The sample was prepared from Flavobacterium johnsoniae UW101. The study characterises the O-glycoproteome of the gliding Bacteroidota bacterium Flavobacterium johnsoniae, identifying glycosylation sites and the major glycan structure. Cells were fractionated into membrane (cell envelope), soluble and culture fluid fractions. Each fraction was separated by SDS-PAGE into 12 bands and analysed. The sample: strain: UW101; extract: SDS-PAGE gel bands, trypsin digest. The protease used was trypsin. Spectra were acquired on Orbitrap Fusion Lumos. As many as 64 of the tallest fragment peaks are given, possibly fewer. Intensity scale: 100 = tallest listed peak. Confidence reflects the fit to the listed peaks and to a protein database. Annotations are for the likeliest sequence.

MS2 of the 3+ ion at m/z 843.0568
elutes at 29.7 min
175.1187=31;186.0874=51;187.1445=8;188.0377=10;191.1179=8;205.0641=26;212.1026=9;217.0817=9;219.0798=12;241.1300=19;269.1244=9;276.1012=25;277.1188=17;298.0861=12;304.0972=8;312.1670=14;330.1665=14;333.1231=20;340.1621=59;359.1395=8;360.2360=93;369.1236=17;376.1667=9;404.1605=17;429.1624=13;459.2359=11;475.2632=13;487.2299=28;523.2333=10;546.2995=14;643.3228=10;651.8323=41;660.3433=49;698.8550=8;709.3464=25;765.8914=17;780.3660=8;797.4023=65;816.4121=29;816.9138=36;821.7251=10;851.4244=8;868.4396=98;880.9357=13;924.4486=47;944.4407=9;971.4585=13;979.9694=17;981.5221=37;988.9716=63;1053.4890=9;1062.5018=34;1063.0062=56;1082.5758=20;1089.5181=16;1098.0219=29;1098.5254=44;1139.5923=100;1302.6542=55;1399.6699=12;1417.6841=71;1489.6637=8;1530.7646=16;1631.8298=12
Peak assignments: 175.1187 is y1+; 360.2360 is y3+; 475.2632 is y4+; 546.2995 is y5+; 660.3433 is y6+; 797.4023 is y7+; 868.4396 is y8+; 981.5221 is y9+; 1082.5758 is y10+; 1139.5923 is y11+; 1302.6542 is y12+; 651.8323 is y12++; 1417.6841 is y13+; 709.3464 is y13++; 1530.7646 is y14+; 765.8914 is y14++; 1631.8298 is y15+; 816.4121 is y15++; 880.9357 is y16++; 924.4486 is y17++; 988.9716 is y18++; 1062.5018 is y19++; 1098.0219 is y20++; 186.0874 is b3+; 333.1231 is b4+; 404.1605 is b5+; 643.3228 is y6-NH3+; 1399.6699 is y13-H2O+; 979.9694 is y18-H2O++; 1089.5181 is y20-NH3++; 269.1244 is b4-CH4SO+; 340.1621 is b5-CH4SO+; 487.2299 is b6-CH4SO+; 376.1667 is a5+; 821.7251 is prec-CH4SO+++; 205.0641 is GM(+15.99) internal; 217.0817 is ES internal; 219.0798 is M(+15.99)A internal; 276.1012 is AGM(+15.99) internal; 277.1188 is FE internal; 330.1665 is TID internal; 816.9138 is y15++ 13C; 1063.0062 is y19++ 13C; 1098.5254 is y20++ 13C
First choice: GAGM(+15.99)AFESETIDYGTIAHNADGKR
Reliability: high
Could also be: none
PTMs: oxidation on M4; Chemical formula: C106H163N31O39S; Monoisotopic mass: 2526.1445 Da; Protein: DUF1573 domain-containing protein (Fjoh_1722, A5FJ62); Protein's organism: Flavobacterium johnsoniae; Neutral mass: 2526.149 Da; Order taken from the database: G1-G3, G22-K23